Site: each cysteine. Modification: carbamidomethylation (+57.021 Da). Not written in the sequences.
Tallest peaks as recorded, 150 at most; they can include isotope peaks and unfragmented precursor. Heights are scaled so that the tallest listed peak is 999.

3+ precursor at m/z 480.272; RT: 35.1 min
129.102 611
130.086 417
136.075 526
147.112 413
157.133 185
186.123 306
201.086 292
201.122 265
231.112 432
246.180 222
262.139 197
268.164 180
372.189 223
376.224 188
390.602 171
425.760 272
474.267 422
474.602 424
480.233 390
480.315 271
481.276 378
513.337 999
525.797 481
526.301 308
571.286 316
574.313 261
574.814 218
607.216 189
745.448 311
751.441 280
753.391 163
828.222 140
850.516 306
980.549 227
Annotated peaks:
y1-H2O: 129.10
y1-NH3: 130.09
y1: 147.11
internal AE: 201.09
internal VT: 201.12
y2: 246.18
internal PGI: 268.16
b3-NH3: 372.19
y7++: 376.22
y8++: 425.76
parent-H2O+++: 474.27
parent-H2O+++ iso1: 474.60
y5: 513.34
y10++: 525.80
y10++ iso1: 526.30
b5-H2O: 571.29
y7: 751.44
y8: 850.52
Assignment: QFLAEVTHPGIVK
Reliability: 99%
Theoretical neutral mass: 1437.7980 Da | Explained intensity: 60% | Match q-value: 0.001 | Protein: Serine/threonine-protein kinase PknG (pknG, A0QQK3) | Residues: 210-222 | Protein's organism: Mycolicibacterium smegmatis

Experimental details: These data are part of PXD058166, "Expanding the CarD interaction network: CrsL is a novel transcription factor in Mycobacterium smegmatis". Organism: Mycolicibacterium smegmatis. Experimental condition: material: cells; genotype: ApeB-FLAG; treatment: anhydrotetracycline induction; dose: 10 ng/mL anhydrotetracycline; time: stationary phase (24 h); medium: Middlebrook 7H9 with 0.2% glycerol and 0.05% Tween 80; extract: anti-FLAG immunoprecipitation eluate. Proteins were proteolysed with trypsin. MS2 spectra: HCD, acquired on Orbitrap Fusion Lumos.